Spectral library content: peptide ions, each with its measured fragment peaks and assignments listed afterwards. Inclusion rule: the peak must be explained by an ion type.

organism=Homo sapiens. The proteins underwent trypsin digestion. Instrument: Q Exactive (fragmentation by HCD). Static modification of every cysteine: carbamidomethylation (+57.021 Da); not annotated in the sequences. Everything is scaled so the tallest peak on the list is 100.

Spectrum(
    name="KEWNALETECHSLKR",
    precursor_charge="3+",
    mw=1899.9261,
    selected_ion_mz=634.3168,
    mz_values=[101.108,102.055,110.071,133.043,157.133,158.092,159.091,175.119,185.128,186.087,240.134,241.118,258.145,288.134,298.118,299.171,301.129,303.214,311.692,316.129,320.698,372.167,392.201,400.713,412.161,416.298,430.173,444.223,456.230,501.210,503.330,515.758,541.239,558.266,571.273,580.279,612.277,628.312,628.641,636.821,640.388,663.337,672.340,720.354,720.857,729.361,742.389,743.326,800.419,813.389,813.888,822.400,871.429,877.916,878.415,886.922,929.461,972.478,1030.508,1101.520,1141.544,1159.551,1261.555,1272.635,1343.672,1457.715],
    intensity_values=[14.31,29.29,56.93,18.18,13.96,10.90,34.50,96.24,23.36,13.37,65.11,17.95,20.58,12.27,12.33,13.23,21.49,19.16,7.76,8.02,26.65,30.74,7.94,38.59,17.26,20.87,11.25,12.94,8.94,11.47,83.56,48.81,16.74,7.93,15.37,24.61,15.09,31.59,63.96,47.52,66.57,9.37,49.27,8.16,11.40,53.63,19.09,9.03,60.15,11.60,36.71,100.00,21.58,19.92,25.62,59.96,41.92,8.06,83.38,15.29,12.02,82.55,9.83,37.81,21.90,9.26],
    annotation=["a1","imm(E)","imm(H)","imm(C(cam))","internal AL-28","y1-17","imm(W)","y1","internal AL","internal NA","b2-18","b2-17","b2","internal EW-28","internal EW-18","internal NAL","internal WN","y2","y5-18(2+)","internal EW","y5(2+)","internal WNA","y6-17(2+)","y6(2+)","internal EWN-18","y3","internal EWN","b3","y7-18(2+)","internal EWNA","y4","y8(2+)","b4-17","b4","y9-18(2+)","y9(2+)","b5-17","p-18(3+)","p-17(3+)","y10(2+)","y5","y11-18(2+)","y11(2+)","y12-18(2+)","y12-18(2+) iso1","y12(2+)","b6","b12(2+)","y6","y13-18(2+)","y13-17(2+)","y13(2+)","b7","y14-18(2+)","y14-17(2+)","y14(2+)","y7","b8","y8","b9","y9-18","y9","b10","y10","y11","y12"]
)
Match confidence: firm, 99%

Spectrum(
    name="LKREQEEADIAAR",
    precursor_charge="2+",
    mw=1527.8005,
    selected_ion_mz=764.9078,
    mz_values=[112.087,158.092,175.119,229.129,242.186,246.155,300.166,317.192,398.287,430.277,458.188,527.332,545.306,550.271,606.813,616.339,642.330,644.318,677.853,699.851,708.366,745.385,755.902,756.393,784.429,874.423,913.471,1002.484,1082.512,1099.537,1113.517,1131.525,1212.616,1270.600,1283.660,1326.693,1354.701],
    intensity_values=[2.55,4.11,30.82,4.74,4.51,2.60,4.45,6.23,7.50,92.66,1.40,1.35,1.82,13.17,6.37,14.80,7.43,12.23,2.53,6.18,2.09,11.37,15.03,53.00,9.78,2.65,10.98,10.33,2.13,100.00,5.18,17.02,2.34,9.21,7.00,7.78,17.85],
    annotation=["imm(R-17)","y1-17","y1","y2-17","b2","y2","y3-17","y3","b3","y4","internal QEEA","b4","y5","b9(2+)","b10(2+)","y6","b11(2+)","y11(2+)","b12(2+)","y12-17(2+)","y12(2+)","y7","p-18(2+)","p-17(2+)","b6","y8","b7","y9","b9-17","b9","y10-18","y10","b10","y11-17","b11","a12","b12"]
)
Match confidence: firm, 99%

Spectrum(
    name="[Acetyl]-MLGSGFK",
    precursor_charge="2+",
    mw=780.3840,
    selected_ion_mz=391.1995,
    mz_values=[104.053,120.081,129.102,130.086,143.118,146.063,147.113,171.112,174.058,184.071,202.082,276.170,294.181,315.165,349.151,351.202,420.222,438.234,477.244,495.255,590.329,608.339],
    intensity_values=[53.45,18.60,15.57,9.92,2.08,58.45,19.56,6.73,21.08,4.50,2.15,1.63,14.25,1.40,5.64,14.38,1.53,23.50,9.26,100.00,5.37,83.56],
    annotation=["imm(M)","imm(F)","y1-18","y1-17","internal LG-28","a1","y1","internal LG","b1","internal GSG-18","internal GSG","y2-18","y2","internal LGSG","internal GSGF","y3","y4-18","y4","y5-18","y5","y6-18","y6"]
)
Match confidence: firm, 99%

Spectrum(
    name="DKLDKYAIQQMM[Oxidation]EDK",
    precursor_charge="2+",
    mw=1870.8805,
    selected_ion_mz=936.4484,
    mz_values=[129.102,130.086,136.076,147.113,226.118,244.129,262.139,329.218,339.202,340.186,357.212,373.171,391.180,472.239,474.218,520.275,538.216,600.334,605.258,669.257,700.830,733.314,735.403,745.386,758.341,758.843,763.397,780.288,782.884,783.387,797.315,805.876,814.882,815.383,816.423,834.434,846.933,863.390,863.893,878.930,879.434,904.446,904.947,907.365,908.349,919.523,925.373,927.939,929.510,947.518,974.459,1038.456,1045.497,1075.574,1109.494,1203.632,1208.558,1272.557,1334.677,1336.659,1400.653,1451.678,1515.673,1516.688,1546.757,1564.762,1628.767,1629.765],
    intensity_values=[49.74,6.24,2.18,14.99,29.49,33.89,22.87,5.89,27.71,4.01,33.99,10.57,8.61,44.16,13.11,5.13,16.69,29.23,8.93,17.90,2.41,8.36,3.97,24.40,4.08,4.39,22.32,6.39,3.97,5.08,13.25,2.27,8.18,9.25,4.52,23.87,12.67,5.91,7.76,9.67,16.17,81.02,100.00,4.72,11.70,3.60,27.16,18.69,2.24,34.31,14.49,24.11,32.23,12.23,43.25,11.11,37.54,39.77,8.76,16.30,15.52,13.87,10.70,13.89,2.34,7.11,2.38,3.84],
    annotation=["y1-18","y1-17","imm(Y)","y1","b2-18","b2","y2","a3","b3-18","b3-17","b3","y3-18","y3","b4","y4-64","internal LDKY","y4","b5","y5-64","y5","y11(2+)","y6-64","a6","b6-18","y12(2+)","y12(2+) iso1","b6","y6-17","y13-64(2+)","y13-64(2+) iso1","y6","b13(2+)","y13(2+)","y13(2+) iso1","b7-18","b7","y14-64(2+)","b14(2+)","b14(2+) iso1","y14(2+)","y14(2+) iso1","p-64(2+)","p-64(2+) iso1","y7-18","y7-17","a8","y7","p-17(2+)","b8-18","b8","y8-64","y8","y9-64","b9","y9","b10","y10-64","y10","b11","y11-64","y11","y12-64","y12","y12 iso1","b13-64","y13-64","y13","y13 iso1"]
)
Match confidence: firm, 99%